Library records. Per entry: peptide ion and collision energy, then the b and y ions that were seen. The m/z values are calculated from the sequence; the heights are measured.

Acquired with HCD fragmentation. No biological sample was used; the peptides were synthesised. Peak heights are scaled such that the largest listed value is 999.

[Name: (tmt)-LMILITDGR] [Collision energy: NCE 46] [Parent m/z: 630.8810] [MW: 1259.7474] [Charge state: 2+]
Product m/z, RelativeIntensity, annotation
175.119, 190, y1
232.140, 999, y2
343.254, 450, b1
347.167, 40, y3
448.215, 40, y4
474.295, 569, b2
561.299, 30, y5
587.379, 430, b3
674.383, 50, y6
700.463, 210, b4
787.467, 40, y7
813.547, 20, b5
918.508, 60, y8
$$$$

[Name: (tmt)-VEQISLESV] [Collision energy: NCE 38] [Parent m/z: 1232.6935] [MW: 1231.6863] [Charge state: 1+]
Product m/z, RelativeIntensity, annotation
205.118, 10, y2
329.239, 390, b1
458.281, 749, b2
586.340, 999, b3
699.424, 310, b4
786.456, 350, b5
899.540, 80, b6
1028.583, 70, b7
1115.615, 10, b8
$$$$

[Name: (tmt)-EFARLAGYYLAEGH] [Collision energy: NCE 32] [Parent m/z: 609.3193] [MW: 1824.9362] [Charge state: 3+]
Product m/z, RelativeIntensity, annotation
156.077, 999, y1
213.098, 609, y2
342.141, 120, y3
359.213, 40, b1
367.213, 60, b4++
413.178, 100, y4
459.274, 20, b6++
487.785, 20, b7++
506.281, 20, b2
526.262, 40, y5
569.316, 130, b8++
577.318, 10, b3
650.848, 390, b9++
689.325, 30, y6
707.390, 549, b10++
734.373, 10, y13++
742.909, 569, b11++
807.430, 789, b12++
835.941, 919, b13++
909.410, 20, y8
980.447, 10, y9
1137.625, 10, b8
1300.689, 30, b9
1413.773, 10, b10
$$$$

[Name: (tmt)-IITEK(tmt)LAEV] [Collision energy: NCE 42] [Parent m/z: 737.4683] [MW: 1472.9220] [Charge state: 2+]
Product m/z, RelativeIntensity, annotation
343.254, 999, b1
456.338, 460, b2
522.347, 360, b5++
557.386, 240, b3
578.889, 300, b6++
614.407, 310, b7++
678.929, 160, b8++
686.429, 370, b4
788.508, 180, y5
917.551, 80, y6
1018.598, 170, y7
1131.682, 170, y8
$$$$

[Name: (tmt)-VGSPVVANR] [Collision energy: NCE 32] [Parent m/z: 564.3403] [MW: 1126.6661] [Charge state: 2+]
Product m/z, RelativeIntensity, annotation
175.119, 500, y1
289.162, 40, y2
329.239, 380, b1
360.199, 60, y3
386.260, 140, b2
459.267, 60, y4
473.292, 450, b3
655.389, 390, y6
669.413, 999, b5
742.421, 120, y7
768.482, 539, b6
799.442, 969, y8
839.519, 360, b7
953.562, 370, b8
$$$$

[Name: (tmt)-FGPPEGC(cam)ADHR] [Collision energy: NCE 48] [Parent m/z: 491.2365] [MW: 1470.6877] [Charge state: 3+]
Product m/z, RelativeIntensity, annotation
156.593, 10, y2++
175.119, 210, y1
312.178, 360, y2
377.239, 210, b1
427.205, 10, y3
434.260, 999, b2
498.242, 20, y4
531.313, 20, b3
715.294, 20, y6
$$$$

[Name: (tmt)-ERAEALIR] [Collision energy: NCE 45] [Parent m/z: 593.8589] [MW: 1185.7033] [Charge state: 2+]
Product m/z, RelativeIntensity, annotation
175.119, 999, y1
288.203, 60, y2
358.200, 230, b4++
359.213, 100, b1
393.719, 150, b5++
401.287, 30, y3
414.756, 50, y7++
450.261, 100, b6++
472.324, 180, y4
506.803, 20, b7++
515.314, 80, b2
601.367, 40, y5
672.404, 120, y6
715.394, 180, b4
786.431, 170, b5
899.515, 120, b6
$$$$

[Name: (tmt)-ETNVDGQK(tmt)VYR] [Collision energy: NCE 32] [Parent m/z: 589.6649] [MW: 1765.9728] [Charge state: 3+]
Product m/z, RelativeIntensity, annotation
175.119, 100, y1
338.182, 10, y2
359.213, 40, b1
437.251, 10, y3
490.298, 999, y6++
547.811, 20, y7++
574.303, 100, b3
597.346, 20, y8++
654.367, 20, y9++
665.872, 110, b8++
673.372, 40, b4
704.891, 100, y10++
715.406, 150, b9++
788.399, 599, b5
796.938, 190, b10++
979.589, 20, y6
1094.616, 20, y7
$$$$

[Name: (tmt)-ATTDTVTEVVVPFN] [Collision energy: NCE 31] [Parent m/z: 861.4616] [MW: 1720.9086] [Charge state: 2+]
Product m/z, RelativeIntensity, annotation
133.061, 40, y1
280.129, 200, y2
301.207, 20, b1
377.182, 999, y3
476.250, 120, y4
618.330, 80, b4
719.377, 80, b5
818.446, 230, b6
919.493, 60, b7
1048.536, 310, b8
1147.604, 290, b9
1246.673, 350, b10
1345.741, 250, b11
$$$$

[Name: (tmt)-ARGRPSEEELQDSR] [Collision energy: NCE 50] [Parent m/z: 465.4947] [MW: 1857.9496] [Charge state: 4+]
Product m/z, RelativeIntensity, annotation
175.119, 310, y1
229.158, 40, b2++
256.499, 50, b5+++
257.669, 10, b3++
262.151, 999, y2
285.510, 20, b6+++
301.207, 50, b1
328.524, 50, b7+++
335.719, 30, b4++
371.539, 40, b8+++
377.178, 90, y3
384.246, 10, b5++
414.553, 10, b9+++
427.762, 30, b6++
492.283, 70, b7++
505.237, 70, y4
514.330, 40, b3
556.804, 70, b8++
618.321, 30, y5
621.325, 30, b9++
$$$$

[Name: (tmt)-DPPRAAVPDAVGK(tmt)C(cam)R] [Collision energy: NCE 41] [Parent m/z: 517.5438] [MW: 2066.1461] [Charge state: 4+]
Product m/z, RelativeIntensity, annotation
175.119, 70, y1
335.150, 10, y2
345.197, 999, b1
348.206, 30, b4++
375.218, 70, y4++
377.876, 10, y8+++
419.243, 20, b6++
424.752, 20, y5++
442.250, 40, b2
460.271, 599, y6++
468.777, 60, b7++
510.291, 30, y12+++
517.303, 20, b8++
517.784, 170, y7++
542.642, 40, y13+++
566.311, 190, y8++
574.817, 240, b9++
574.993, 679, y14+++
578.342, 10, b13+++
610.335, 50, b10++
615.845, 20, y9++
631.685, 10, b14+++
651.364, 20, y10++
686.882, 40, y11++
749.429, 40, y4
919.534, 10, y6
1131.614, 10, y8
$$$$

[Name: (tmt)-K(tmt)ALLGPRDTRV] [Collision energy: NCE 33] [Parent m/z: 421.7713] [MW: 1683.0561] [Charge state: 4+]
Product m/z, RelativeIntensity, annotation
294.218, 77, b1++
329.736, 179, b2++
375.235, 512, y3
386.278, 563, b3++
398.941, 77, b7+++
437.283, 999, b8+++
442.820, 230, b4++
470.966, 51, b9+++
471.331, 435, b5++
490.262, 77, y4
549.325, 51, y10++
$$$$

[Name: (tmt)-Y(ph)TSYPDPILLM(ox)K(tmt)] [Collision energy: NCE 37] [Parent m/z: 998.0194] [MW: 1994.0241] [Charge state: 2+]
Product m/z, RelativeIntensity, annotation
376.276, 599, y1
473.200, 529, b1
523.311, 130, y2
574.248, 270, b2
636.395, 120, y3
661.280, 320, b3
749.479, 80, y4
824.343, 599, b4
921.396, 20, b5
959.616, 200, y6
1036.423, 999, b6
1133.475, 10, b7
1171.696, 60, y8
1246.559, 90, b8
1359.644, 50, b9
1472.728, 20, b10
$$$$

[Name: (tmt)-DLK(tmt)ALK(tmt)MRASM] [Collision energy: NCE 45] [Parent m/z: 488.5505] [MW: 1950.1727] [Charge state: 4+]
Product m/z, RelativeIntensity, annotation
150.058, 480, y1
237.090, 240, y2
308.127, 10, y3
345.197, 999, b1
408.273, 460, b3++
443.792, 500, b4++
452.978, 679, b6+++
458.281, 160, b2
464.229, 90, y4
476.767, 20, y6++
496.658, 210, b7+++
498.640, 10, y9+++
500.334, 180, b5++
533.309, 30, y7++
536.335, 150, y10+++
548.691, 10, b8+++
568.828, 80, y8++
595.269, 70, y5
747.457, 30, y9++
815.539, 20, b3
952.527, 30, y6
1136.648, 40, y8
$$$$